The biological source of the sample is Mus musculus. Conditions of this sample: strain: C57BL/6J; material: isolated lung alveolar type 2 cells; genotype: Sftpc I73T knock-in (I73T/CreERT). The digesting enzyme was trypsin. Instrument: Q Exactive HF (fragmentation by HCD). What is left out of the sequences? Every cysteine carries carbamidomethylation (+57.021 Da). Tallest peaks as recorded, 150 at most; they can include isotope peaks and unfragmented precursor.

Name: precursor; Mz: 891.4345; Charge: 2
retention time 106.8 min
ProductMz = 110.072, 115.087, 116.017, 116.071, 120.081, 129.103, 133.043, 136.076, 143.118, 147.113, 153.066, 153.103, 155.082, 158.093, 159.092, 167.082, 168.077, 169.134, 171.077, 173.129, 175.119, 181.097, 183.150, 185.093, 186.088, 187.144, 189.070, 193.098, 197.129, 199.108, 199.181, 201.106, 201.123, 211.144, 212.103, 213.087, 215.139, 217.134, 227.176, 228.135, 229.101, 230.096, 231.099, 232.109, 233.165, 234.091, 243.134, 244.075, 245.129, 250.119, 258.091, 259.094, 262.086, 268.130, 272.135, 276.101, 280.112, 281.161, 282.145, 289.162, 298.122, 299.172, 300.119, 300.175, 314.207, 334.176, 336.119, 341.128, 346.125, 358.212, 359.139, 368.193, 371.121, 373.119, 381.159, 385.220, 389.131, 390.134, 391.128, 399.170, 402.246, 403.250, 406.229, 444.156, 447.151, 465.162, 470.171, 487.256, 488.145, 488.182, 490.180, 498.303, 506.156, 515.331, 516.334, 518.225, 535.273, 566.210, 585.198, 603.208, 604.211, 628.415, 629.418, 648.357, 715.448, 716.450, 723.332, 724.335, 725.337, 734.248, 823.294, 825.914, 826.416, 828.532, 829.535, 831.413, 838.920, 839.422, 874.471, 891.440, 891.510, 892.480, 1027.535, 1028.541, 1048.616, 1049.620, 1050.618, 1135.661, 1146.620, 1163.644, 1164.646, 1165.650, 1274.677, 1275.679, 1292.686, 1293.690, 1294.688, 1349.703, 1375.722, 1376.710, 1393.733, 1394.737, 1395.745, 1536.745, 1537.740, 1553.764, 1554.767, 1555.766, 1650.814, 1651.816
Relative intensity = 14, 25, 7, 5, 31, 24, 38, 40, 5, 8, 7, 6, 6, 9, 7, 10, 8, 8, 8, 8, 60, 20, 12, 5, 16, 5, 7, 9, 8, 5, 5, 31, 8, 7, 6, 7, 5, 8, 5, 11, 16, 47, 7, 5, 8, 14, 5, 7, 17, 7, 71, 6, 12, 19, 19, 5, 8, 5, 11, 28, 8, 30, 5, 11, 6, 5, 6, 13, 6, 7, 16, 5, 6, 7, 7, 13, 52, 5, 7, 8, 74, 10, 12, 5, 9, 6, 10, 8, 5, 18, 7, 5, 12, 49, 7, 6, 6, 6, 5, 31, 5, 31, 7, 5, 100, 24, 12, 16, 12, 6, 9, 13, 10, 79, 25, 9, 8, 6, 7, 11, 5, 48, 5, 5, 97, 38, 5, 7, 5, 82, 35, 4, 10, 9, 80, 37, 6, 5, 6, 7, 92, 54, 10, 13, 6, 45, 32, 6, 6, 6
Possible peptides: unassigned
Measured neutral mass: 1780.854 Da